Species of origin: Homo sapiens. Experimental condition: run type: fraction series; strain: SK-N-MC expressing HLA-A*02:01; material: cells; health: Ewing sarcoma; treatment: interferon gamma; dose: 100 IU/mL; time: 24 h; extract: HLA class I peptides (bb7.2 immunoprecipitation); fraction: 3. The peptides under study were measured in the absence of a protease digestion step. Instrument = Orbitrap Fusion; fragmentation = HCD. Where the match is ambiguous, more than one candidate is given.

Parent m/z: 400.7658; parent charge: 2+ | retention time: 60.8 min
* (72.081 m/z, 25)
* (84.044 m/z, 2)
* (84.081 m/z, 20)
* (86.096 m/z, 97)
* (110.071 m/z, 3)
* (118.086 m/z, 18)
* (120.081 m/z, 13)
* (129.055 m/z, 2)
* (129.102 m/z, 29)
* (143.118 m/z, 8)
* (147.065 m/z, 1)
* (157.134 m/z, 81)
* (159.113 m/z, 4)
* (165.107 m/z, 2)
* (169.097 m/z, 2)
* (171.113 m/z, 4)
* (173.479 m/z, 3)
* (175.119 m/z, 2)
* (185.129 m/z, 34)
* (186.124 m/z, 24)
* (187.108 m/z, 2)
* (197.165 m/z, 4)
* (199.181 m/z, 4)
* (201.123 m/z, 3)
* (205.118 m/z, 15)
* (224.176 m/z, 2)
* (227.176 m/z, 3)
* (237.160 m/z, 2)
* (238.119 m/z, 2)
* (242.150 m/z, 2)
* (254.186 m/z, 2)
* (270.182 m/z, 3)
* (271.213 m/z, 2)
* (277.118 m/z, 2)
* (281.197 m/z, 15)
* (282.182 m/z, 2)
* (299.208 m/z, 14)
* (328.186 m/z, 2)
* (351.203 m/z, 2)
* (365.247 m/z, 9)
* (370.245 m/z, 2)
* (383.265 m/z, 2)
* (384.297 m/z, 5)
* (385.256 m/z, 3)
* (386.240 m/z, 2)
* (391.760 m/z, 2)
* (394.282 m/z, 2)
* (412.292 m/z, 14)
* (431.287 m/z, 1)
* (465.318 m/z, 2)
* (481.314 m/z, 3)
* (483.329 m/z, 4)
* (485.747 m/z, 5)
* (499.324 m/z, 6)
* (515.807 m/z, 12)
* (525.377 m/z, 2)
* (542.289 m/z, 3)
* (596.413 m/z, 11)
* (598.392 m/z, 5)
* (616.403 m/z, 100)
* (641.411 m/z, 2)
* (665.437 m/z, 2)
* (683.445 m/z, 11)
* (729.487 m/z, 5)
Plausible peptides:
#1 ALGKILSV (0.99)
Mods: none | Elemental formula: C37H69N9O10 | Theoretical neutral mass: 799.5167 Da | Precursor mass error: +0.4 ppm | Explained intensity: 78% | Protein: Acyl-CoA (8-3)-desaturase (FADS1, O60427) | Residues: 240-247 | Protein's organism: Homo sapiens
Peak assignments: 72.081 [imm. V], 84.081 [imm. K-NH3], 86.096 [imm. L/I], 118.086 [y1], 143.118 [LG-CO internal], 157.134 [a2], 171.113 [LG internal], 185.129 [b2], 186.124 [GK internal], 187.108 [y2-H2O], 199.181 [IL-CO internal], 201.123 [LS internal], 205.118 [y2], 227.176 [IL internal], 242.150 [b3], 299.208 [LGK internal], 365.247 [y7²⁺], 370.245 [b4], 391.760 [prec-H2O²⁺], 412.292 [LGKI internal], 431.287 [y4], 465.318 [b5-H2O], 483.329 [b5], 596.413 [b6], 598.392 [y6-H2O], 616.403 [y6], 665.437 [b7-H2O], 683.445 [b7], 729.487 [y7]